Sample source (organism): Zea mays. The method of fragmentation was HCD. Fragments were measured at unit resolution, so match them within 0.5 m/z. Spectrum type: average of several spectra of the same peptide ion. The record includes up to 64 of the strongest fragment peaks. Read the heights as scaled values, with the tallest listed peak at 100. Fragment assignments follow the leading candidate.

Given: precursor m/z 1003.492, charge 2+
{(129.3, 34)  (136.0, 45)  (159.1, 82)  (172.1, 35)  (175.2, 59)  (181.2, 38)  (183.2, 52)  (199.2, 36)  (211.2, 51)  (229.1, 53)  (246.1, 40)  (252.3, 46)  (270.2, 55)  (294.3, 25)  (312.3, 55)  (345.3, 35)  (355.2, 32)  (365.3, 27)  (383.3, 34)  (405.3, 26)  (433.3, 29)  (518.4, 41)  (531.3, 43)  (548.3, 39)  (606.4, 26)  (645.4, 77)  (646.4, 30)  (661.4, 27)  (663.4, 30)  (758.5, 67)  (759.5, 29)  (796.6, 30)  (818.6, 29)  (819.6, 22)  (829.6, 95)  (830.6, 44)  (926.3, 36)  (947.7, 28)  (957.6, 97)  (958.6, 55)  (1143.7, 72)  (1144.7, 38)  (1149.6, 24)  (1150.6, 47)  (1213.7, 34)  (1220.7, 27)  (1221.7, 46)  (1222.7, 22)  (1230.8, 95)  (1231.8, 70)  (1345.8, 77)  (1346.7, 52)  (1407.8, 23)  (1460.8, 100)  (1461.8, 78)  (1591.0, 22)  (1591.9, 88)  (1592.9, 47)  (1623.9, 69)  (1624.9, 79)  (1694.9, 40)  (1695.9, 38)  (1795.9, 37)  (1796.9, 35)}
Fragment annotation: y1 +R = 175.2 | y2 +A = 246.1 | y3 +V = 345.3 | y4 +W = 531.3 | y5 +N = 645.4 | y6 +L = 758.5 | y7 +A = 829.6 | y8 +Q = 957.6 | y9 +W = 1143.7 | y10 +S = 1230.8 | y11 +D = 1345.8 | y12 +D = 1460.8 | y13 +Y = 1623.9 | y14 +A = 1694.9 | y15 +T = 1795.9 | b2 +LP = 211.2 | b3 +T = 312.3 | b4 +A = 383.3 | b6 +YD = 661.4 | b3-H2O = 294.3 | b4-H2O = 365.3 | a2 = 183.2 | a5 = 518.4 | a10 = 1149.6 | a11 = 1220.7 | Y immonium = 136.0 | W immonium = 159.1 | y5 isotope = 646.4 | y6 isotope = 759.5 | y7 isotope = 830.6 | y8 isotope = 958.6 | y9 isotope = 1144.7 | y10 isotope = 1231.8 | y11 isotope = 1346.7 | y12 isotope = 1461.8 | y13 isotope = 1624.9 | y14 isotope = 1695.9 | y15 isotope = 1796.9
Proposed peptide: LPTAYDDSWQALNWVAR
Confidence: 0.99
Other possibilities: nothing close
Calculated monoisotopic mass: 2004.9694 Da
Share of listed intensity explained: 68%
Cleavages seen: 15 of 16
Residues the ladder does not order: L1-P2